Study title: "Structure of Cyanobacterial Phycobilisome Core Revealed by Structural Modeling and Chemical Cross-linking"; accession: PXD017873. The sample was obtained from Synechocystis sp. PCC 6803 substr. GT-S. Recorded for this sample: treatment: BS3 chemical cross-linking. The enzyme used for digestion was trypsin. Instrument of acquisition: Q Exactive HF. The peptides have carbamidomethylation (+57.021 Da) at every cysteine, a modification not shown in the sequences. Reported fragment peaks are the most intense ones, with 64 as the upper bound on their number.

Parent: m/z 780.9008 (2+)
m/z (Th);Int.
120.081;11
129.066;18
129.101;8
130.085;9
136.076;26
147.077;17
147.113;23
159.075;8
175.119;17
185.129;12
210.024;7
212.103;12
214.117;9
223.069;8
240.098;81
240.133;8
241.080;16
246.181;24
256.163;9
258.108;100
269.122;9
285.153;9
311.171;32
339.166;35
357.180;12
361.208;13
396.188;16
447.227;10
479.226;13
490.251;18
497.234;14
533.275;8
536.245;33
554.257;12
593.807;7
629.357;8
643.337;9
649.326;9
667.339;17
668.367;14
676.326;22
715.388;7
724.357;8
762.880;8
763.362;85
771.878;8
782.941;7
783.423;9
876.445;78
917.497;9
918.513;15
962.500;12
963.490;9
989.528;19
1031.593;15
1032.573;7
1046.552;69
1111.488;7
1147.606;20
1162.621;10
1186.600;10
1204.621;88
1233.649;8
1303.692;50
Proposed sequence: EQVGTGIISWEDVK
Reliability: firm
Lower-ranked matches: none in contention
Molecular formula: C69H109N17O24
Calculated monoisotopic mass: 1559.7831 Da
Precursor mass error: +2.5 ppm
Share of listed intensity explained: 66%
Protein: Slr2004 protein (slr2004, P73837)
Protein positions: 329-342
Species: Synechocystis sp.
Order not shown by the fragments: E1-Q2
Peaks accounted for: y_1 = 147.113, y_2 = 246.181, y_3 = 361.208, y_4 = 490.251, y_5 = 676.326, y_6 = 763.362, y_7 = 876.445, y_8 = 989.528, y_9 = 1046.552, y_10 = 1147.606, y_11 = 1204.621, y_12 = 1303.692, b_2 = 258.108, b_3 = 357.180, y_1-H2O = 129.101, y_1-NH3 = 130.085, y_11-H2O = 1186.600, y_11-H2O^2+ = 593.807, y_12-H2O^2+ = 643.337, b_2-H2O = 240.098, b_2-NH3 = 241.080, b_3-H2O = 339.166, b_4-H2O = 396.188, b_5-H2O = 497.234, b_6-H2O = 554.257, b_7-H2O = 667.339, int(GT) = 159.075